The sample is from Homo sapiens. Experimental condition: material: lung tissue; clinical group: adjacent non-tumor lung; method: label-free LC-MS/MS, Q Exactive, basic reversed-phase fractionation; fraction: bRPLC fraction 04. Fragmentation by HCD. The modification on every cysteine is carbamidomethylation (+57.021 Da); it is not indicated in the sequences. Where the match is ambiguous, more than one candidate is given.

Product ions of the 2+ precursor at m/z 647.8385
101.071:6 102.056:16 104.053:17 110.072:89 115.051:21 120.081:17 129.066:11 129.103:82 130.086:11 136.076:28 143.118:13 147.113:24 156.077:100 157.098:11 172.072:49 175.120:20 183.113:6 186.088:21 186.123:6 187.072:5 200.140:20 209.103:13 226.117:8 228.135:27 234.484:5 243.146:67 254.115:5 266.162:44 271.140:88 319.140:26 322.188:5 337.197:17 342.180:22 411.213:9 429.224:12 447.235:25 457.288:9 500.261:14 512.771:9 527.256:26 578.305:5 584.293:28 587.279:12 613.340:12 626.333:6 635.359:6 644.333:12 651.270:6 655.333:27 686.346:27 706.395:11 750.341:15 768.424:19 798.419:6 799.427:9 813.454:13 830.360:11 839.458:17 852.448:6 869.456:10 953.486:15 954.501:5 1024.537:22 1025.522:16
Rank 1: [Carbamyl]-AGVANALAHKYH (prob. 0.99)
Molecular formula: C57H87N19O16; Precursor error: +3.6 ppm; Share of listed intensity explained: 70%; Cleavages seen: 11 of 11; Order taken from the database: none
Matched peaks: {"156.077": "y1", "110.072": "imm. H", "271.140": "b3", "129.103": "internal GV-CO", "243.146": "a3", "172.072": "b2", "266.162": "internal HK", "584.293": "y4", "136.076": "imm. Y", "228.135": "internal GVA", "655.333": "y5", "319.140": "y2", "527.256": "b6", "447.235": "y3", "1024.537": "y9", "342.180": "b4", "115.051": "b1", "186.088": "internal AN", "768.424": "y6", "337.197": "internal AHK", "839.458": "y7", "953.486": "y8", "500.261": "internal AHKY", "209.103": "internal AH", "429.224": "y3-H2O", "157.098": "internal GV", "512.771": "y9++", "322.188": "internal LAH"}